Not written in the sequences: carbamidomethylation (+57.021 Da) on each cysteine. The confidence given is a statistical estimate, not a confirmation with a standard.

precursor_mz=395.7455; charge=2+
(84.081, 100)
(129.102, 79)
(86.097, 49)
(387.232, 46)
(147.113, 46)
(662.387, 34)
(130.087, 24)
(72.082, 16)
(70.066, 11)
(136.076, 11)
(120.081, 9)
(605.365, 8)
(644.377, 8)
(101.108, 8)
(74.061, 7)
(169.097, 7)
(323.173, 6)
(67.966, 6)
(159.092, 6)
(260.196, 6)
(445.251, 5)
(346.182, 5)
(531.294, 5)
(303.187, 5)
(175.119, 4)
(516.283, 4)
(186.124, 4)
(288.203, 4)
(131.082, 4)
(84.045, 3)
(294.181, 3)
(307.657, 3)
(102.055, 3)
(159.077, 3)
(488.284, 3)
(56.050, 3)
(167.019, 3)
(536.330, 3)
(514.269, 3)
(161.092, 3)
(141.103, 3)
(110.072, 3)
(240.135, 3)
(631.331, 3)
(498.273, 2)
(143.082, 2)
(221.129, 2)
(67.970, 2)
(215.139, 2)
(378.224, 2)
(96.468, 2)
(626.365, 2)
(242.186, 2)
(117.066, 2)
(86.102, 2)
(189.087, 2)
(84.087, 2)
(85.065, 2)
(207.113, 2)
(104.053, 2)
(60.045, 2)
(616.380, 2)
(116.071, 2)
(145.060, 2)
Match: KGPTFLK
Estimated confidence: 85%
PTMs: none
Precursor error: +2.0 ppm
Intensity explained: 77%
Backbone bonds with an ion: 4 of 6
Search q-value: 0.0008
Peaks accounted for: 147.113 y1 +K; 260.196 y2 +L; 605.365 y5 +PTF; 303.187 y5 2+; 662.387 y6 +G; 186.124 b2 +KG; 531.294 b5 +PTF; 644.377 b6 +L; 129.102 y1-H2O; 130.087 y1-NH3; 242.186 y2-H2O; 294.181 y5-H2O 2+; 169.097 b2-NH3; 514.269 b5-NH3; 626.365 b6-H2O; 101.108 a1; 616.380 a6; 387.232 parent-NH3 2+; 70.066 P immonium; 74.061 T immonium; 84.081 K-NH3 immonium; 86.097 L/I immonium; 120.081 F immonium

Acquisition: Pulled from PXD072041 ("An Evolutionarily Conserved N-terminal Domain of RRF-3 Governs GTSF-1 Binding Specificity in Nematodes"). The study's record names Caenorhabditis briggsae and Pristionchus pacificus. Sample conditions: material: whole animals (gravid adults); genotype: wild type; treatment: IgG control (rabbit IgG); time: adult; extract: immunoprecipitation. Protease for the digest: trypsin. Acquisition: HCD on Q Exactive Plus.